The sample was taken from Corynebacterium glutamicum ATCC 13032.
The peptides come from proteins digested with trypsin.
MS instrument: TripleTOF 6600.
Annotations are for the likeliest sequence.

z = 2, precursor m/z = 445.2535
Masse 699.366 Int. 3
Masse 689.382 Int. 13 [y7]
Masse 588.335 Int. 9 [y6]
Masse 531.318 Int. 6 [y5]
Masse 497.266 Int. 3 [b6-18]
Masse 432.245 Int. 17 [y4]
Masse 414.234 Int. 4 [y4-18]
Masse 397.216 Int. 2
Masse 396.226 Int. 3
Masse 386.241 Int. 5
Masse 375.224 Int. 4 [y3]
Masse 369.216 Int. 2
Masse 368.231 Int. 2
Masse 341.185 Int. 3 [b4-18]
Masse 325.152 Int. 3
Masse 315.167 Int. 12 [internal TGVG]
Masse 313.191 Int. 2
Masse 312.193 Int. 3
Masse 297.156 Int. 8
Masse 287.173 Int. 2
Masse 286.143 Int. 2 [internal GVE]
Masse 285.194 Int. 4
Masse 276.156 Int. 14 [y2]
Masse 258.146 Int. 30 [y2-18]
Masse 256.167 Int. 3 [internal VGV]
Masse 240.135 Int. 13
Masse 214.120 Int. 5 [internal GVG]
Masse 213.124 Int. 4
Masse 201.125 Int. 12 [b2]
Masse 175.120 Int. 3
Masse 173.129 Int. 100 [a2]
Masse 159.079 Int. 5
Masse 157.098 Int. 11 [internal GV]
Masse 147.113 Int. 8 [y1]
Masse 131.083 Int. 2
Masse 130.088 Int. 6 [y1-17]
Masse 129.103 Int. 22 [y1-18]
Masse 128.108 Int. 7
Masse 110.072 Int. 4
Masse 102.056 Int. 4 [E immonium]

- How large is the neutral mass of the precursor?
  Applying (m/z − 1.00728) × 2 yields 888.492 Da.

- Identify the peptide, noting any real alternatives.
  1. SLTGVGVEK: 0.99

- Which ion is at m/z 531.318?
  At m/z 531.318: y5, corresponding to the last 5 residues (VGVEK), charge 1+.

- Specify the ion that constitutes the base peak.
  Peak m/z 173.129 -> a2: the first 2 residues (SL), charge 1+, minus CO.

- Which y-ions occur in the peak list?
  y1, y2, y3, y4, y5, y6 and y7.